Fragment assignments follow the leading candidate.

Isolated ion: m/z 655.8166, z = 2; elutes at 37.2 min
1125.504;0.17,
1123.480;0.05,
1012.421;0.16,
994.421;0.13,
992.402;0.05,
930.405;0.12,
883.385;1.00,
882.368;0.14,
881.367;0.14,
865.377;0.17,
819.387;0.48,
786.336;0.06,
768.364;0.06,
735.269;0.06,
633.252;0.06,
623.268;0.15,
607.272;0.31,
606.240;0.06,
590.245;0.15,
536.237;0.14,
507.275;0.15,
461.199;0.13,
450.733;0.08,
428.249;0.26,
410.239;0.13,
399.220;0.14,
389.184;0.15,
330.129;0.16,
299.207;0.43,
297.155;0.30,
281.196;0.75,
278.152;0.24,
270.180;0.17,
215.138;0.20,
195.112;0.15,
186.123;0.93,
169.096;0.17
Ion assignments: y5 at 623.268, y6 at 786.336, y7 at 883.385, y8 at 1012.421, y9 at 1125.504, b2 at 186.123, b3 at 299.207, b4 at 428.249, y5-NH3 at 606.240, y7-CH4SO at 819.387, y7-H2O at 865.377, y8-H2O at 994.421, b2-NH3 at 169.096, b3-H2O at 281.196, b4-H2O at 410.239, internal AEE at 330.129, internal EPYA at 461.199, internal PYAEE at 590.245
Shortlist:
1) GKLEPYAEEM(ox)K - 95%
Precursor error: -2.9 ppm; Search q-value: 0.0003

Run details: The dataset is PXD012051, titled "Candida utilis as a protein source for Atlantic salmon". The biological source of the sample is Salmo salar. The sample: material: blood plasma. Enzyme: trypsin. Instrument used: Q Exactive.